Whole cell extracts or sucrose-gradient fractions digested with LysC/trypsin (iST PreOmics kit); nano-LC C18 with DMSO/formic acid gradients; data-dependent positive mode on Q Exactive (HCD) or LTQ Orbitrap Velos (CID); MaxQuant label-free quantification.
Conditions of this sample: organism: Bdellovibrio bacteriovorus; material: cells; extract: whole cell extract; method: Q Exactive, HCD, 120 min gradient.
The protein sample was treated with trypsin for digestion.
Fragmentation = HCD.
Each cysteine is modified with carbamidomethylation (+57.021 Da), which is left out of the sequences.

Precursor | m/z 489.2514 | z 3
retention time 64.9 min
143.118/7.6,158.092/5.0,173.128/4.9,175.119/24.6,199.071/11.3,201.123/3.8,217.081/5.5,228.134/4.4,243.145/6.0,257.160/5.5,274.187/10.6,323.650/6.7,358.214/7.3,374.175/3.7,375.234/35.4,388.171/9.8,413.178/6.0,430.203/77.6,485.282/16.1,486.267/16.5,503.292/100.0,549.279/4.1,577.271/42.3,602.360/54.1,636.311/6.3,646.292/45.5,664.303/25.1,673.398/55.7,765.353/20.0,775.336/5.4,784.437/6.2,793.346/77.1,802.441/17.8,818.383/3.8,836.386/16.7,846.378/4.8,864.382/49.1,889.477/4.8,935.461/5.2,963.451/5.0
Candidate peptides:
* RSADFSEAVQTVR (99%)
Modifications: none | Monoisotopic mass: 1464.7321 Da | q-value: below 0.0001 | Taxon: Bdellovibrio bacteriovorus | Measured neutral mass: 1464.732 Da | Order not shown by the fragments: R1-A3
Peak identities:
143.118/7.6 n/a,158.092/5.0 b3(2+),173.128/4.9 internal-TV-CO,175.119/24.6 y1,199.071/11.3 internal-SE-H2O,201.123/3.8 internal-TV,217.081/5.5 internal-SE,228.134/4.4 internal-VQ,243.145/6.0 y4-H2O(2+),257.160/5.5 y2-NH3,274.187/10.6 y2,323.650/6.7 b6-H2O(2+),358.214/7.3 n/a,374.175/3.7 n/a,375.234/35.4 y3,388.171/9.8 b7-H2O(2+),413.178/6.0 b4-NH3,430.203/77.6 b4,485.282/16.1 y4-H2O,486.267/16.5 y4-NH3,503.292/100.0 y4,549.279/4.1 a5,577.271/42.3 b5,602.360/54.1 y5,636.311/6.3 a6,646.292/45.5 b6-H2O,664.303/25.1 b6,673.398/55.7 y6,765.353/20.0 a7,775.336/5.4 b7-H2O,784.437/6.2 y7-H2O,793.346/77.1 b7,802.441/17.8 y7,818.383/3.8 n/a,836.386/16.7 a8,846.378/4.8 b8-H2O,864.382/49.1 b8,889.477/4.8 y8,935.461/5.2 a9,963.451/5.0 b9